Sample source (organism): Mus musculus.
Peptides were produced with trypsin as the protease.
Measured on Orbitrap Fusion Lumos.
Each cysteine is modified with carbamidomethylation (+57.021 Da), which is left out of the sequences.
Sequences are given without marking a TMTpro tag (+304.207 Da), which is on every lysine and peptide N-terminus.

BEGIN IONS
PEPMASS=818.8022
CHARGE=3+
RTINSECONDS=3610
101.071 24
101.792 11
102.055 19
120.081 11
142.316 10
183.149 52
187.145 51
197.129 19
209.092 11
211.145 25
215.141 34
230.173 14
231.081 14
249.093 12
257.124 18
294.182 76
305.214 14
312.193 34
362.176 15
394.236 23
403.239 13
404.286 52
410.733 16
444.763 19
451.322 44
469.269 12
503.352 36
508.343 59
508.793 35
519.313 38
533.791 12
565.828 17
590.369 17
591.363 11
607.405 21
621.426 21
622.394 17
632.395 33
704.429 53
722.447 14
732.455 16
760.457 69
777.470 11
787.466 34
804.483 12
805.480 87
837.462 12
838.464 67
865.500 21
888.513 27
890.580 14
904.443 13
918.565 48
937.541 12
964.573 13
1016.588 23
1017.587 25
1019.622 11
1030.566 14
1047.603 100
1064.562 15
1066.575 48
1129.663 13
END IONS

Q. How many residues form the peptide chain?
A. 16 residues in total.

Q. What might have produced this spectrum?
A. VDLQQQIM[+15.9949]TIVDELGK, probability 99%

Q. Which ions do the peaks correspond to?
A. 451.322 [y1], 508.343 [y2], 621.426 [y3], 865.500 [y5], 964.573 [y6], 404.286 [b1], 519.313 [b2], 632.395 [b3], 760.457 [b4], 888.513 [b5], 1016.588 [b6], 1129.663 [b7], 732.455 [y4-H2O], 362.176 [int(IM[+15.9949]T)], 101.071 [imm(Q)], 102.055 [imm(E)], 305.214 [whole tag], 1017.587 [b6 13C]